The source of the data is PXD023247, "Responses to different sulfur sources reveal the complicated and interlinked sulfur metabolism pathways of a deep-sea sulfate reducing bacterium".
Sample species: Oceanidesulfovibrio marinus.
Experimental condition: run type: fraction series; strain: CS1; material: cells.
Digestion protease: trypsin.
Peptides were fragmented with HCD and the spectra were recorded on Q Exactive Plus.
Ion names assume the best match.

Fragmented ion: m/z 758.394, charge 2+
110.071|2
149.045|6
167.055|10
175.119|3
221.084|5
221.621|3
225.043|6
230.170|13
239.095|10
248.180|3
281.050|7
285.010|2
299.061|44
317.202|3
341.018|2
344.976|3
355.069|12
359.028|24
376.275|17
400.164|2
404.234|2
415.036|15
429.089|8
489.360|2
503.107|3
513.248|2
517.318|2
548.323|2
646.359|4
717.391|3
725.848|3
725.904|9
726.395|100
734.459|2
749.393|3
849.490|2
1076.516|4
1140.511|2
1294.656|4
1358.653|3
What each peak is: 376.275 (y1+ +K(tmt)); 317.202 (b1+ +(tmt)-S); 404.234 (b2+ +S); 517.318 (b3+ +L); 646.359 (b4+ +E); 1140.511 (b8+); 1076.516 (b8-CH4SO+); 726.395 (p-CH4SO++); 749.393 (p-H2O++); 230.170 (intact tag)
Peptide matches:
- (tmt)-SSLEM(ox)TMDK(tmt) - 55%
- (tmt)-SSLEMTM(ox)DK(tmt) - 35%
The site of the modification is ambiguous.
Precursor neutral mass: 1514.773 Da